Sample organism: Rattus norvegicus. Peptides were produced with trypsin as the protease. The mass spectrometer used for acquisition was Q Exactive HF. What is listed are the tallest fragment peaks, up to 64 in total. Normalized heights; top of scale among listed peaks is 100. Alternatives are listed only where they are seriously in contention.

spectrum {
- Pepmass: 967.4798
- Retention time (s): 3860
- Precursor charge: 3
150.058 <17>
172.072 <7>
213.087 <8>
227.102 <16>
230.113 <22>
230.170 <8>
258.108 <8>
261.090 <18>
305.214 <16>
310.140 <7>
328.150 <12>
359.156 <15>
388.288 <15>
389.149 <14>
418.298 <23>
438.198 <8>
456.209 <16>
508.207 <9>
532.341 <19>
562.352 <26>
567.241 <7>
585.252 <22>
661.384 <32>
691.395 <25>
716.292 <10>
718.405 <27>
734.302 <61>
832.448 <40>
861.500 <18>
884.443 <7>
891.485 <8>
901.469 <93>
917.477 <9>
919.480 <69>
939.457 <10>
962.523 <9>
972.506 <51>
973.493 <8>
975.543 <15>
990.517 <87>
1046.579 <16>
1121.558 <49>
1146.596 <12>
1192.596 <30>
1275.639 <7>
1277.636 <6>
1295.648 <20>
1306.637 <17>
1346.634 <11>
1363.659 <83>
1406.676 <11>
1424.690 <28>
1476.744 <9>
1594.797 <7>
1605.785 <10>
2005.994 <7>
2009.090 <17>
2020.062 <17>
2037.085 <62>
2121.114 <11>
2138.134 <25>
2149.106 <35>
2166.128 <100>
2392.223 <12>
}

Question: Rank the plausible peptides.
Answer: {"[+304.2071]-LNEGNSAMANGIEK[+304.2071]EPETQEM": "99%"}

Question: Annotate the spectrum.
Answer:
150.058 y1
172.072 internal GN
227.102 internal EP
230.113 internal TQ
258.108 internal QE
261.090 y2-H2O
305.214 cleaved tag
310.140 internal PET-H2O
328.150 internal PET
359.156 internal ETQ
389.149 y3-H2O
418.298 b1
456.209 internal PETQ
508.207 y4
532.341 b2
562.352 internal EK[+304.2071]
585.252 internal PETQE
661.384 b3
691.395 internal EK[+304.2071]E
716.292 y6-H2O
718.405 b4
734.302 y6
832.448 b5
891.485 a6
901.469 b6-H2O
919.480 b6
962.523 a7
972.506 b7-H2O
973.493 b7-NH3
990.517 b7
1121.558 b8
1192.596 b9
1277.636 y8-H2O
1295.648 y8
1306.637 b10
1346.634 b11-NH3
1363.659 b11
1406.676 y9-H2O
1424.690 y9
1476.744 b12
1594.797 y11
1605.785 b13
2020.062 b14-H2O
2149.106 b15-H2O

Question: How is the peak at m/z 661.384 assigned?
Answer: m/z 661.384 is due to b3, that is, the first 3 residues (LNE), charge 1+.